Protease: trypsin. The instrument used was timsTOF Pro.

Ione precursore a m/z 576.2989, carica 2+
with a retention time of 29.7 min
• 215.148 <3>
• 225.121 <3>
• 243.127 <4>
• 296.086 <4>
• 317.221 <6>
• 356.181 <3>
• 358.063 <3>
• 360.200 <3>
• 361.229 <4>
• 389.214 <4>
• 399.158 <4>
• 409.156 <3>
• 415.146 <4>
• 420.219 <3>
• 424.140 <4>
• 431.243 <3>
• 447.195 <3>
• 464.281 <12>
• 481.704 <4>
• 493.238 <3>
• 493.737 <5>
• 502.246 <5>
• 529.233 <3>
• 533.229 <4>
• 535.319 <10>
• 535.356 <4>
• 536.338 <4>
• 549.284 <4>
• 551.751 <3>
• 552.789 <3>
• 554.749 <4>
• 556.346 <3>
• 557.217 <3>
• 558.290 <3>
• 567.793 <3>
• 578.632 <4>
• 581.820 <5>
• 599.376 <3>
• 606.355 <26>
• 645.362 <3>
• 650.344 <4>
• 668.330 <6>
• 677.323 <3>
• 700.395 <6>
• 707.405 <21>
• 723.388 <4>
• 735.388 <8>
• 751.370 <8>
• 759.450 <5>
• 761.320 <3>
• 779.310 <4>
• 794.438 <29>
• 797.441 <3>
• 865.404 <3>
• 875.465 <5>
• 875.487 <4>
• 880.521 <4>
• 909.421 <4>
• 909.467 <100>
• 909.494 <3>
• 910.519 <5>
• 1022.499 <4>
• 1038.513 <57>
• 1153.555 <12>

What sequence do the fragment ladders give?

Given a precursor m/z of 576.2989 and a charge of 2+, the neutral mass equals 1150.583 Da.

y series, read from the C-terminus, beginning at water plus a proton (19.018):
y(n) 317.221: +298.203 = residues left unassigned
y(n) 464.281: +147.060 = F
y(n) 535.319: +71.038 = A
y(n) 606.355: +71.036 = A
y(n) 707.405: +101.050 = T
y(n) 794.438: +87.033 = S
y(n) 909.467: +115.029 = D
y(n) 1038.513: +129.046 = E
Subtract the last y ion from the whole peptide (MH+): 113.08 = L/I

Combined: LEDSTAAF(298.203 Da). These steps give only the mass of each gap. L stands for leucine or isoleucine, which have the same mass.

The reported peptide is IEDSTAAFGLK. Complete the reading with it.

GLK accounts for the 298.203 gap (calc. 298.200).
The peptide's calculated mass is 1150.587 Da.

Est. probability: 0.99
Ion assignments: y3 317.221; y4 464.281; y5 535.319; y6 606.355; y7 707.405; y8 794.438; y9 909.467; y10 1038.513; y8-NH3++ 389.214; b2-H2O 225.121; precursor-NH3++ 567.793